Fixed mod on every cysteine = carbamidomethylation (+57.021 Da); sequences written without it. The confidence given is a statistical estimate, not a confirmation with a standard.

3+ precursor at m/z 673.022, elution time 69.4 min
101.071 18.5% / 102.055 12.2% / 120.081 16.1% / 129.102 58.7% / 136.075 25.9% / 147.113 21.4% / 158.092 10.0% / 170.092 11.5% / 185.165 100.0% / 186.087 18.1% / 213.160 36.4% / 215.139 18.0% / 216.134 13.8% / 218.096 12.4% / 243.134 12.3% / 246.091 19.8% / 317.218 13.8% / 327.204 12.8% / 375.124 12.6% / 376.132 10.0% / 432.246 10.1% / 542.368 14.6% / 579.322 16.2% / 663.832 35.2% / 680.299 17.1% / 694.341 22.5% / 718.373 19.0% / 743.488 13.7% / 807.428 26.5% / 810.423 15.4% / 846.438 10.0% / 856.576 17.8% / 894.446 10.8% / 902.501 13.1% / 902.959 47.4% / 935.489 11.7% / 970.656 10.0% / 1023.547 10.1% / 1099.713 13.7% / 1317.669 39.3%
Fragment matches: 147.11 (y1); 317.22 (y3); 432.25 (y4); 579.32 (y5); 694.34 (y6); 807.43 (y7); 935.49 (y8); 1317.67 (y12); 810.42 (y15²⁺); 902.96 (y17²⁺); 213.16 (b2); 327.20 (b3); 129.10 (y1-H2O); 894.45 (y17-NH3²⁺); 185.17 (a2); 158.09 (int NA-CO); 186.09 (int NA); 216.13 (int SK); 101.07 (immonium Q); 120.08 (immonium F)
Peptide matches:
#1 LVNASSKPADVQIDFN(deam)GLK (very strong, 99%)
Monoisotopic mass: 2016.0528 Da | Cleavages seen: 11 of 18 | Residues whose order the peaks leave open: L1-V2, S5-K7, P8-V11, G17-L18

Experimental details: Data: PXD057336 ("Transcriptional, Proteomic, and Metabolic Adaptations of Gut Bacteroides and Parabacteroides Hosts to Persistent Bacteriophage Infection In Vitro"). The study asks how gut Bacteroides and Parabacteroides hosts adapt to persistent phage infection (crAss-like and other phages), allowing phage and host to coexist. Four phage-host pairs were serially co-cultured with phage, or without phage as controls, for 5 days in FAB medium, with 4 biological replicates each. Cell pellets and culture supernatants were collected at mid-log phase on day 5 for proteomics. enzyme=trypsin. Spectra were acquired by HCD fragmentation; the instrument was Orbitrap Exploris 480.